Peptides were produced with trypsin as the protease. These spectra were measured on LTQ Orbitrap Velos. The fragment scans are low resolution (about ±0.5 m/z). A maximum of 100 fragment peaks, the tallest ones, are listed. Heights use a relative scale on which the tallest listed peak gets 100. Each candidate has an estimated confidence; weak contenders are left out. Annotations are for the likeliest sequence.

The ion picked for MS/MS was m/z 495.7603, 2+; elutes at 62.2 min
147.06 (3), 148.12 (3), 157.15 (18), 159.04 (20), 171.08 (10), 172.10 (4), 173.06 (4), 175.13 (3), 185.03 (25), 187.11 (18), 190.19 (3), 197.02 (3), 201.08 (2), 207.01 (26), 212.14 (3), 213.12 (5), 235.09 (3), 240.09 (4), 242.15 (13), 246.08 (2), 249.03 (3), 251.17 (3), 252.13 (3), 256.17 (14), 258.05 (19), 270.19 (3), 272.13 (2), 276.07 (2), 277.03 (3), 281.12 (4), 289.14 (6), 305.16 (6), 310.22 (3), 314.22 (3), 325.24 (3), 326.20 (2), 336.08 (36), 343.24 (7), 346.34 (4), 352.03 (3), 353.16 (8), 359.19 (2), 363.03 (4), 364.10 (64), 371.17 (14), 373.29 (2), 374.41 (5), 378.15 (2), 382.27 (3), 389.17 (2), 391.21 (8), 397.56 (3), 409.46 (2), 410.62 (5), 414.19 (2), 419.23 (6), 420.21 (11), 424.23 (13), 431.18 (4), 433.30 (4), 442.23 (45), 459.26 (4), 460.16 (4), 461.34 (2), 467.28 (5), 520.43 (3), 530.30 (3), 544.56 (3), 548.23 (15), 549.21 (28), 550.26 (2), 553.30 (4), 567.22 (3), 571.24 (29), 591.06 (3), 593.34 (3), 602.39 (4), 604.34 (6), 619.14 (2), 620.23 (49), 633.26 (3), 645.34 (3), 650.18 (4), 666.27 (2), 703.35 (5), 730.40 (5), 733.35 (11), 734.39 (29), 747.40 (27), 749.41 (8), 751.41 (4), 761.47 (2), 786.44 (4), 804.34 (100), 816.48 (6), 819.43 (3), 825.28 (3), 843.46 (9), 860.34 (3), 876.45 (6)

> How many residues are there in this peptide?
The peptide is 9 residues long.

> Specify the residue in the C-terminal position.
R, arginine.

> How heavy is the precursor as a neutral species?
Neutral mass: 989.506 Da; formula: (m/z − 1.00728) × 2.

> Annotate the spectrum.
[(175.13, "y1"), (289.14, "y2"), (420.21, "y3"), (549.21, "y4"), (620.23, "y5"), (733.35, "y6"), (804.34, "y7"), (187.11, "b2"), (258.05, "b3"), (371.17, "b4"), (442.23, "b5"), (571.24, "b6"), (157.15, "y1-H2O"), (272.13, "y2-NH3"), (240.09, "b3-H2O"), (353.16, "b4-H2O"), (424.23, "b5-H2O"), (553.30, "b6-H2O"), (159.04, "a2"), (550.26, "y4 M+1")]

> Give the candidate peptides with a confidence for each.
SVALAEMNR
Estimated confidence: 0.99
Runners-up: none

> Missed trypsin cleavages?
Missed cleavages: none.